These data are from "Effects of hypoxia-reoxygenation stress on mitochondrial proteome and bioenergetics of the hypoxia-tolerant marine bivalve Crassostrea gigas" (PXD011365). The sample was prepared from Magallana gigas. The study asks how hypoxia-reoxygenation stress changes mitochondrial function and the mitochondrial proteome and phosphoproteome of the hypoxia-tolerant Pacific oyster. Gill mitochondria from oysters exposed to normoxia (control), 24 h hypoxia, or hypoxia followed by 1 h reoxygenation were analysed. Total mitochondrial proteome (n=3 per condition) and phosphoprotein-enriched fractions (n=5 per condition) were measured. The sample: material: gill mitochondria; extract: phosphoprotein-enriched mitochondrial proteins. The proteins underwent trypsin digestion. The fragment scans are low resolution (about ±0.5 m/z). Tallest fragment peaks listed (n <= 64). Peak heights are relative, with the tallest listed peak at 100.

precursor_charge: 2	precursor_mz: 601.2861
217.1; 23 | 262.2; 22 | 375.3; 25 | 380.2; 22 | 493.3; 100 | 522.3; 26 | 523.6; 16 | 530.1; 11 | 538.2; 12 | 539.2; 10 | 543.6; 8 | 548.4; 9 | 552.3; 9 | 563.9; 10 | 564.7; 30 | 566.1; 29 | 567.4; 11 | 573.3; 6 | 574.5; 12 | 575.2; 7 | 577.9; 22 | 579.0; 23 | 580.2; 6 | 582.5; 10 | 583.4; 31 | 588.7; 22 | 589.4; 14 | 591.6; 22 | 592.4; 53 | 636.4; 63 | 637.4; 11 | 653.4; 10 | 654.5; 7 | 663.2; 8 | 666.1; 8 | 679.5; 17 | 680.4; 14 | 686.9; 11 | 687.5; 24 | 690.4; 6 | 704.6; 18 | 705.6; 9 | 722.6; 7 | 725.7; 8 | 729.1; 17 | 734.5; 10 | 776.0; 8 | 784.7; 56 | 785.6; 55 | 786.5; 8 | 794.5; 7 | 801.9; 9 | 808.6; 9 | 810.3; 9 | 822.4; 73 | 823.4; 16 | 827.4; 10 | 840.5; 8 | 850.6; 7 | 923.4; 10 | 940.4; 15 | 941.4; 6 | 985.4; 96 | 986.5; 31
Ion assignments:
m/z 262.2: y2 +SR
m/z 375.3: y3 +L
m/z 522.3: y4 +F
m/z 636.4: y5 +N
m/z 822.4: y6 +W
m/z 985.4: y7 +Y
m/z 493.3: y7++
m/z 217.1: b2 +SE
m/z 380.2: b3 +Y
m/z 566.1: b4 +W
m/z 827.4: b6 +NF
m/z 940.4: b7 +L
m/z 663.2: b5-NH3
m/z 810.3: b6-NH3
m/z 923.4: b7-NH3
m/z 592.4: precursor-H2O++
m/z 637.4: y5 iso1
m/z 823.4: y6 iso1
m/z 941.4: b7 iso1
m/z 986.5: y7 iso1
Proposed peptide: SEYWNFLSR (near certain)
Modified residues: none | Theoretical neutral mass: 1200.5564 Da | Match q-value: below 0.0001 | Precursor neutral mass: 1200.558 Da